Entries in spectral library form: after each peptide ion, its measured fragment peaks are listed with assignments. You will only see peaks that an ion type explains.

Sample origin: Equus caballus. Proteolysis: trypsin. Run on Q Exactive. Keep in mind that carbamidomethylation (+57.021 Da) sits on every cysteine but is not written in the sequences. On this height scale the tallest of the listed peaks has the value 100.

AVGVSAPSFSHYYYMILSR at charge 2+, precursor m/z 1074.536
143.118 67 a2
157.097 30 internal VG
167.082 19 internal PS-H2O
171.113 59 b2
175.119 33 y1
185.092 12 internal PS
226.119 30 internal GVS-H2O
228.134 100 b3
244.130 27 internal GVS
262.151 15 y2
315.166 16 internal GVSA
358.209 15 y3-NH3
375.235 20 y3
488.319 16 y4
619.360 18 y5
782.424 18 y6
945.489 36 y7
1108.548 44 y8
1245.619 27 y9
1332.642 34 y10
1479.706 15 y11
1663.795 90 y13
1821.862 36 y15
How sure: 99%

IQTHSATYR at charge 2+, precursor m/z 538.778
136.076 15 immonium Y
158.093 14 y1-NH3
175.119 51 y1
221.104 13 internal TH-H2O
225.124 25 b2-NH3
239.114 34 internal TH
242.150 37 b2
439.230 12 y3
510.268 29 y4
597.299 100 y5
734.359 52 y6
835.406 86 y7
How sure: 99%